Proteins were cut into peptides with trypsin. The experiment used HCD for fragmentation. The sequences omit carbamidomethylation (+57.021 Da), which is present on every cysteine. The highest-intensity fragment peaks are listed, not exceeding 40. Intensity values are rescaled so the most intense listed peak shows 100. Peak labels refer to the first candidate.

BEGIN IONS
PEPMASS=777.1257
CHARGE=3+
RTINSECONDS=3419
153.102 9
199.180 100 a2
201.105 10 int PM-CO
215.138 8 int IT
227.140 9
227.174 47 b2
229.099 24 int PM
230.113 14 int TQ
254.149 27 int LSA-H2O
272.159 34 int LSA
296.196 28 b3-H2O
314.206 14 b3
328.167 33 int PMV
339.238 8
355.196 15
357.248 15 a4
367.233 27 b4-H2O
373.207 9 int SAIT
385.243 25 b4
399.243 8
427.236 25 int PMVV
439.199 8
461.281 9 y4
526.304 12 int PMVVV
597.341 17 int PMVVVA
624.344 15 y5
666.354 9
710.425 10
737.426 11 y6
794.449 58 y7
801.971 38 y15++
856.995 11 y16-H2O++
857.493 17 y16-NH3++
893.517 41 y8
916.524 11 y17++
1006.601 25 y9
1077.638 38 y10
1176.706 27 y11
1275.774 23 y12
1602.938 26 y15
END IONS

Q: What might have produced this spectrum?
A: ILSAITQPMVVVAIVGLYRTGK [very high]

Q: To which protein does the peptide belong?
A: Guanylate-binding protein 1 (GBP1, P32455), residues 30 to 51.

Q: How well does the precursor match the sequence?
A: Calculation gives m/z 777.1274, hence an error of -2.2 ppm.